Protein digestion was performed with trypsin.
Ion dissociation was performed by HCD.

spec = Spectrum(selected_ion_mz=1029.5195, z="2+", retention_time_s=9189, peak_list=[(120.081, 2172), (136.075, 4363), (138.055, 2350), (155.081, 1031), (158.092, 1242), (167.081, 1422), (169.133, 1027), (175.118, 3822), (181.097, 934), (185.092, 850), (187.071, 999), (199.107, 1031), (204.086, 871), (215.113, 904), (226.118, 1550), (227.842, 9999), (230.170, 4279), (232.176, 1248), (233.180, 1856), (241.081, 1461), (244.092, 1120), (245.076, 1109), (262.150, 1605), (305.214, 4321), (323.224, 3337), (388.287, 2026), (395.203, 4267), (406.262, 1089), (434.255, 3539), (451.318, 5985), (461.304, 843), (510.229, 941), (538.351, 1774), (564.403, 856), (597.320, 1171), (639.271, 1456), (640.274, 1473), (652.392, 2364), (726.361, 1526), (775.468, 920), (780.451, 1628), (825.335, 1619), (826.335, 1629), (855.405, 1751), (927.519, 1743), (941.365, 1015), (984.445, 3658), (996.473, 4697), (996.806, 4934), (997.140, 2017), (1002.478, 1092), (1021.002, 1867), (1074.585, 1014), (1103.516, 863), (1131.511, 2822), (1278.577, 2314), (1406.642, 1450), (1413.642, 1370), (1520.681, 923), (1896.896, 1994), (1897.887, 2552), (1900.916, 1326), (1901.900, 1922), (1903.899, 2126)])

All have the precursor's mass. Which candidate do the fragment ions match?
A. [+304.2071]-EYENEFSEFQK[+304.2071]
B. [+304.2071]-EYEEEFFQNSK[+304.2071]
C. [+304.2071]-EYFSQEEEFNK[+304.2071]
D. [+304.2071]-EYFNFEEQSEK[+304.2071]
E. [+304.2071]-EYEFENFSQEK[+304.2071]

Choose B, [+304.2071]-EYEEEFFQNSK[+304.2071]. The counts of b and y ions that match are 4 for A, 15 for B, 3 for C, 3 for D and 5 for E.

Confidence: firm, 99%
Fragment ions:
120.081  immonium F
136.075  immonium Y
305.214  tag ion
406.262  a1
434.255  b1
451.318  y1
538.351  y2
597.320  b2
652.392  y3
726.361  b3
780.451  y4
855.405  b4
927.519  y5
984.445  b5
1021.002  precursor-NH3++
1074.585  y6
1103.516  a6
1131.511  b6
1278.577  b7
1406.642  b8
1520.681  b9